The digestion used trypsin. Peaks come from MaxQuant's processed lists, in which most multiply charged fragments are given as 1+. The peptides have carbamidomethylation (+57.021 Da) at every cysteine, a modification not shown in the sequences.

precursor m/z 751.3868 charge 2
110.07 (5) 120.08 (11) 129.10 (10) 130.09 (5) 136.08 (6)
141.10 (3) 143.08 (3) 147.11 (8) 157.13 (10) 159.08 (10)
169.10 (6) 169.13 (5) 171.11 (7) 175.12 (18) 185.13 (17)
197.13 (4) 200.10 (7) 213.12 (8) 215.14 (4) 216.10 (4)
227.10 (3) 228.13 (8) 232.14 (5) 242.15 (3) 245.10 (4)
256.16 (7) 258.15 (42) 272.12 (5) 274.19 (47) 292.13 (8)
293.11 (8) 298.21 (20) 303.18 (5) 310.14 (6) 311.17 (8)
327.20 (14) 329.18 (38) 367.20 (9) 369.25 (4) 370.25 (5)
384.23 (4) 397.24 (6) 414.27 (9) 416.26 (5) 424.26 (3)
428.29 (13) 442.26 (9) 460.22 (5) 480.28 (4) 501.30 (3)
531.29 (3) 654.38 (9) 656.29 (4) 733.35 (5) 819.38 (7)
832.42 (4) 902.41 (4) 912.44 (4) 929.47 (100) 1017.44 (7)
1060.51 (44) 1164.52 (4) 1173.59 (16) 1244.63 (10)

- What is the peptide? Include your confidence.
  TGVAIMPVTNEDVR
Assignment confidence: 0.99

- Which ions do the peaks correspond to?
  157.13 (int. AI-CO); 159.08 (b2); 169.13 (int. PV-CO); 171.11 (int. VA); 175.12 (y1); 185.13 (int. AI); 197.13 (int. PV); 216.10 (int. TN); 228.13 (int. GVA); 258.15 (b3); 274.19 (y2); 311.17 (b4-H2O); 329.18 (b4); 414.27 (a5); 424.26 (b5-H2O); 442.26 (b5); 656.29 (int. PVTNED); 733.35 (y6); 832.42 (y7); 912.44 (y8-NH3); 929.47 (y8); 1060.51 (y9); 1173.59 (y10); 1244.63 (y11)

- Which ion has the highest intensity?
  m/z 929.47 is labelled y8, which refers to the last 8 residues (PVTNEDVR), charge 1+.